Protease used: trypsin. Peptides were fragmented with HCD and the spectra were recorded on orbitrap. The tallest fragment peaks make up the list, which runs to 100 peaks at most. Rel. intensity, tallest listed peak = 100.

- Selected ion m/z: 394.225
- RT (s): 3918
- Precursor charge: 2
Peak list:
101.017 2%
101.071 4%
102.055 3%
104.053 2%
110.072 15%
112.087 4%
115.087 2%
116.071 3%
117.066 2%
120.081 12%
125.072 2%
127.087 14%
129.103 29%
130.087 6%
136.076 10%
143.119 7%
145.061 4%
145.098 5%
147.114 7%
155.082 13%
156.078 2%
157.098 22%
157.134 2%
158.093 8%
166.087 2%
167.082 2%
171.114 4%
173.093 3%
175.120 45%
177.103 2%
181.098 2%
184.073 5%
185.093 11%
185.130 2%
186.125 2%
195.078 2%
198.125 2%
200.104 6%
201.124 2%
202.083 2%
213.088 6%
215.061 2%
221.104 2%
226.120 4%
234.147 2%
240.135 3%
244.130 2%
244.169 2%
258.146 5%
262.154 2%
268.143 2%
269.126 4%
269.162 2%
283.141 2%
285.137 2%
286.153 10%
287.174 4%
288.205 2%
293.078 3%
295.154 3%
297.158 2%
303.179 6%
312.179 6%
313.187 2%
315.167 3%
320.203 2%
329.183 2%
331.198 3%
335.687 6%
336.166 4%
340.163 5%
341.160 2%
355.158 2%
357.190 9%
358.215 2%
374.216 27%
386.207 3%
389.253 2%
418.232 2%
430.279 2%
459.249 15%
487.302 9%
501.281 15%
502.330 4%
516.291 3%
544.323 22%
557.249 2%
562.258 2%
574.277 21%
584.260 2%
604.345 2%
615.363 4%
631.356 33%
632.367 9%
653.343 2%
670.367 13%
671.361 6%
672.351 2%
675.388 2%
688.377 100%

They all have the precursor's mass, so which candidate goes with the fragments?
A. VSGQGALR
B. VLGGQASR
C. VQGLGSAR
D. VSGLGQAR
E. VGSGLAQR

E, namely VGSGLAQR. The matched b and y ions number 5 for A, 3 for B, 2 for C, 5 for D and 9 for E.

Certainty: 99%
Explained peaks: 101.071 = imm. Q, 112.087 = imm. R-NH3, 117.066 = int GS-CO, 129.103 = a2, 143.119 = int GL-CO, 145.061 = int GS, 157.098 = b2, 157.134 = int LA-CO, 158.093 = y1-NH3, 171.114 = int GL, 175.120 = y1, 184.073 = int GSG-H2O, 185.130 = int LA, 200.104 = int AQ, 202.083 = int GSG, 226.120 = b3-H2O, 240.135 = int SGL-H2O, 244.130 = b3, 258.146 = int SGL, 283.141 = b4-H2O, 286.153 = y2-NH3, 303.179 = y2, 313.187 = int LAQ, 315.167 = int GSGL, 329.183 = int SGLA, 335.687 = y7-H2O 2+, 357.190 = y3-NH3, 374.216 = y3, 487.302 = y4, 544.323 = y5, 631.356 = y6, 670.367 = y7-H2O, 688.377 = y7